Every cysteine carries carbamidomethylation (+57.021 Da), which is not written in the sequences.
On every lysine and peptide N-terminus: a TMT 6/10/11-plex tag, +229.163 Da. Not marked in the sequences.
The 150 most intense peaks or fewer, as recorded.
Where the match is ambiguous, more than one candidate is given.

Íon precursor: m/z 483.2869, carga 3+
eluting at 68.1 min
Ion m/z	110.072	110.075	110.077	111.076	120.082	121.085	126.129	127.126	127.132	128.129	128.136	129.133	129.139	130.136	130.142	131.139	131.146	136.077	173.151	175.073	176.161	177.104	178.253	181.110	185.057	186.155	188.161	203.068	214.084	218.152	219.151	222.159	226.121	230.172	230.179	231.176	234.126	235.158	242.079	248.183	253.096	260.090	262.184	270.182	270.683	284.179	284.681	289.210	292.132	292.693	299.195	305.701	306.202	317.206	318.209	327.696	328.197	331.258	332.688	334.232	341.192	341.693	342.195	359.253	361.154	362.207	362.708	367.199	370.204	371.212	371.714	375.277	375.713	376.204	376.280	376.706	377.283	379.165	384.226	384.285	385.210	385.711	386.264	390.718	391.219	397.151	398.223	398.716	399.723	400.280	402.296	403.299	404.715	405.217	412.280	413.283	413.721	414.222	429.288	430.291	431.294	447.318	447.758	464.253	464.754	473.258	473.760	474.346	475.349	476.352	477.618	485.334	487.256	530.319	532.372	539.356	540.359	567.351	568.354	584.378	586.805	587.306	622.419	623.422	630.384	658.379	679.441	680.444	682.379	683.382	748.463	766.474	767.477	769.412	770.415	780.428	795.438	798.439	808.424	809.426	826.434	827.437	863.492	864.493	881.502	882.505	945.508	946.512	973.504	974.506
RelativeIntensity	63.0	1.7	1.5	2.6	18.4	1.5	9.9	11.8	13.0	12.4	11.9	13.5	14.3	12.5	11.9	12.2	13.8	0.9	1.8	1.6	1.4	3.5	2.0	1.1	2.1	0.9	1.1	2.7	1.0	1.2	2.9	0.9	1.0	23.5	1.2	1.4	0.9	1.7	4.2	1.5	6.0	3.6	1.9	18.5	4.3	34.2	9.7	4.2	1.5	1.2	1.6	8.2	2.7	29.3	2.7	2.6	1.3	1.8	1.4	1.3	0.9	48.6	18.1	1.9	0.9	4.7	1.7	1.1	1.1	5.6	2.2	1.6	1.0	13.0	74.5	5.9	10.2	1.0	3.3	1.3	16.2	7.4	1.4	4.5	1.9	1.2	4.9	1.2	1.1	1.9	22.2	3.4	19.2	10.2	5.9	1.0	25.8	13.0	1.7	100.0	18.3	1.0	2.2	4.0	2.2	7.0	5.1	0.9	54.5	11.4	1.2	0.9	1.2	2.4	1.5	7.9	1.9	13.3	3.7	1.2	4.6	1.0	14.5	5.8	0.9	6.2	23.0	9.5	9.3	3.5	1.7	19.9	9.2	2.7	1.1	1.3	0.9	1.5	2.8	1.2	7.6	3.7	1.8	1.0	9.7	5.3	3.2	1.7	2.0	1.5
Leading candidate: SLHDSGFVK
Certainty: secure, 99%
Mods: only the fixed ones
Molecular formula: C60[13C]8H108N14[15N]2O18
Precursor error: +10.5 ppm
Explained intensity: 86%
Bond coverage: 8 of 8
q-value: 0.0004
From protein: Arginine--tRNA ligase (argS, B8FZ89)
Residues: 268-276
Organism: Desulfitobacterium hafniense
Termini: one end was not made by the enzyme
Order not shown by the fragments: none
Fragment assignments: H immonium at 110.072; H immonium isotope at 111.076; F immonium at 120.082; F immonium isotope at 121.085; reporter at 126.129; reporter at 127.126; reporter at 127.132; reporter at 128.129; reporter at 128.136; reporter at 129.133; reporter at 129.139; reporter at 130.136; reporter at 130.142; reporter at 131.139; reporter at 131.146; internal DS-CO at 175.073; internal DS-H2O at 185.057; internal DS at 203.068; tag ion at 230.172; tag ion isotope at 231.176; internal DSG-H2O at 242.079; internal HD at 253.096; internal DSG at 260.090; b3 2+ at 284.179; b3 2+ isotope at 284.681; a1 at 289.210; internal SGF at 292.132; b1 at 317.206; b1 isotope at 318.209; b4-H2O 2+ at 332.688; b4 2+ at 341.693; b4 2+ isotope at 342.195; y1-NH3 at 359.253; b5-H2O 2+ at 376.204; y1 at 376.280; b5-H2O 2+ isotope at 376.706; y1 isotope at 377.283; b5 2+ at 385.210; b5 2+ isotope at 385.711; internal HDSG at 397.151; a2 at 402.296; a2 isotope at 403.299; b6-H2O 2+ at 404.715; b6-H2O 2+ isotope at 405.217; b2-H2O at 412.280; b2-H2O isotope at 413.283; b6 2+ at 413.721; b6 2+ isotope at 414.222; b2 at 430.291; b2 isotope at 431.294; y2 at 475.349; y2 isotope at 476.352; b7 2+ at 487.256; a3 at 539.356; a3 isotope at 540.359; b3 at 567.351; b3 isotope at 568.354; y3 at 622.419; y3 isotope at 623.422; y4 at 679.441; y4 isotope at 680.444; b4 at 682.379; b4 isotope at 683.382; y5-H2O at 748.463; y5 at 766.474; y5 isotope at 767.477; b5 at 769.412; b5 isotope at 770.415; a6 at 798.439; b6-H2O at 808.424; b6-H2O isotope at 809.426; b6 at 826.434; b6 isotope at 827.437; y6-H2O at 863.492; y6-H2O isotope at 864.493; y6 at 881.502; y6 isotope at 882.505; a7 at 945.508; a7 isotope at 946.512; b7 at 973.504; b7 isotope at 974.506

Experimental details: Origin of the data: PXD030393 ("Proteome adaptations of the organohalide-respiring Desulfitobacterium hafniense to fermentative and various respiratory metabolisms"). Sample organism: Desulfitobacterium hafniense DCB-2. Experimental condition: strain: DCB-2; material: cells; extract: OFF-Gel peptide fraction; fraction: 09. The protease here was trypsin. Instrument used: Orbitrap Fusion Lumos. Fragmentation used: HCD.